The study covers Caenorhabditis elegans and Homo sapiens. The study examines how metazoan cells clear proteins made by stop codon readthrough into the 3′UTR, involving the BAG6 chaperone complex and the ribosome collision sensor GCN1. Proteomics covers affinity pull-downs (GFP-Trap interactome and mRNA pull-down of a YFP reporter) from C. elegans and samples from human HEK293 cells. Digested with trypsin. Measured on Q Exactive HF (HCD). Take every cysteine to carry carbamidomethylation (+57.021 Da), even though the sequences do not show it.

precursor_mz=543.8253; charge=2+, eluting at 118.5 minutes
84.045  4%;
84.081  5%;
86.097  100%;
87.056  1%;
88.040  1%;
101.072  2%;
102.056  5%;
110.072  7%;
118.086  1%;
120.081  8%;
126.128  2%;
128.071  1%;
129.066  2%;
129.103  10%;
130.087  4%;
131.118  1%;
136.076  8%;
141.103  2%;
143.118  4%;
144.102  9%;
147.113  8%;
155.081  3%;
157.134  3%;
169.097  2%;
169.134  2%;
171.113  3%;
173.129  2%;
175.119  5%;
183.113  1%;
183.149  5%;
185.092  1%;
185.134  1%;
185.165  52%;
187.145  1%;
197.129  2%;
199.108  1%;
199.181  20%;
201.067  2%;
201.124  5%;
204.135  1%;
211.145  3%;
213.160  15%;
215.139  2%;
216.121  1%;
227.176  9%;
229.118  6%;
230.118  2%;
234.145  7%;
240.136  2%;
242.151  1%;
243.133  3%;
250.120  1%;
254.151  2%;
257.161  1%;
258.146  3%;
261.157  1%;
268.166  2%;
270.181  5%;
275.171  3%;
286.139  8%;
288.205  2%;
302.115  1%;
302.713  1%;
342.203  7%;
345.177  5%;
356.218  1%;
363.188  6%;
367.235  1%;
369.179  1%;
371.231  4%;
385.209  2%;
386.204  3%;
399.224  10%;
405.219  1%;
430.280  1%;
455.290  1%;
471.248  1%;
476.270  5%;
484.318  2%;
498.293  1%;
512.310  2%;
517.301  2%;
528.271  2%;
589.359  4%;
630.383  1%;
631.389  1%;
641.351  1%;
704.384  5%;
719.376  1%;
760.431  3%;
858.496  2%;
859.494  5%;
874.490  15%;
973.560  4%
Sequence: IVGIDLIESK
Match confidence: near certain
Also possible: none in contention
Mods: none
Molecular formula: C49H87N11O16
Precursor error: +2.6 ppm
Intensity explained: 65%
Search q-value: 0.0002
Neutral mass: 1085.636 Da
Peaks accounted for:
84.045,immonium E-H2O
84.081,immonium K-NH3
86.097,immonium L/I
88.040,immonium D
102.056,immonium E
129.103,y1-H2O
130.087,y1-NH3
143.118,internal GI-CO
147.113,y1
171.113,internal GI
185.165,a2
201.124,internal ID-CO
213.160,b2
215.139,internal IE-CO
229.118,internal ID
234.145,y2
243.133,internal IE
270.181,b3
286.139,internal GID
342.203,internal IDL
345.177,y3-H2O
356.218,internal LIE
363.188,y3
385.209,internal VGID
399.224,internal GIDL
471.248,internal DLIE
476.270,y4
498.293,b5
589.359,y5
704.384,y6
874.490,y8
973.560,y9
Probably mixed in: IIVELLEQK [z=2] - b2 227.176, y2 275.171, b4 455.290, y4 517.301, y5 630.383, y7 858.496